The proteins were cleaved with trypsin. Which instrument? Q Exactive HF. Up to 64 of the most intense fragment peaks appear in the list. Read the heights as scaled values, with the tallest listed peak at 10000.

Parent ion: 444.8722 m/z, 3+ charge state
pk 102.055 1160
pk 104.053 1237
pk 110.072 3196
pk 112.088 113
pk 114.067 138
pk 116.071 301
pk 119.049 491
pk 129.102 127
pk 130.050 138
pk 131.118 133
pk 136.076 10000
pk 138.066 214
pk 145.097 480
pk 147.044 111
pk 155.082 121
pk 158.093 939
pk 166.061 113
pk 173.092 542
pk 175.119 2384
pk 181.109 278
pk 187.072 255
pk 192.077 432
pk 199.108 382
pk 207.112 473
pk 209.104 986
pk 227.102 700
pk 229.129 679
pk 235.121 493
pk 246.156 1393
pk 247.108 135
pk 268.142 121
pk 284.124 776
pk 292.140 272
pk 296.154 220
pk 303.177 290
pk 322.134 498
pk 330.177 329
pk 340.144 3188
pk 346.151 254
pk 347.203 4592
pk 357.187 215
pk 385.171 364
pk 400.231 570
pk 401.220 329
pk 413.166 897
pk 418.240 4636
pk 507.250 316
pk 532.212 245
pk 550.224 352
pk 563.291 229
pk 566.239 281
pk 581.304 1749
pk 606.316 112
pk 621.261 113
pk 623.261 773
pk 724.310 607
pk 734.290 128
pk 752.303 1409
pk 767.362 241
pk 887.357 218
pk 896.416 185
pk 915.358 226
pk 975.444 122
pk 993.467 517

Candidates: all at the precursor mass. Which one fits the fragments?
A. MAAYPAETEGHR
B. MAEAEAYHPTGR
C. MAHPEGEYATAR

Option C, MAHPEGEYATAR. b and y ion matches: 2 for A, 2 for B and 13 for C.

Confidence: almost certain
Identified fragments: 175.119 is y1, 246.156 is y2, 347.203 is y3, 418.240 is y4, 581.304 is y5, 767.362 is y7, 896.416 is y8, 993.467 is y9, 340.144 is b3, 566.239 is b5, 623.261 is b6, 752.303 is b7, 915.358 is b8, 158.093 is y1-NH3, 229.129 is y2-NH3, 330.177 is y3-NH3, 400.231 is y4-H2O, 563.291 is y5-H2O, 975.444 is y9-H2O, 322.134 is b3-H2O, 734.290 is b7-H2O, 724.310 is a7, 145.097 is int. AT-CO, 155.082 is int. AT-H2O, 173.092 is int. AT, 181.109 is int. AH-CO, 187.072 is int. EG, 199.108 is int. PE-CO, 209.104 is int. AH, 227.102 is int. PE, 235.121 is int. HP, 284.124 is int. PEG, 413.166 is int. PEGE, 102.055 is Imm-E, 104.053 is Imm-M, 110.072 is Imm-H, 112.088 is Imm-R-NH3, 136.076 is Imm-Y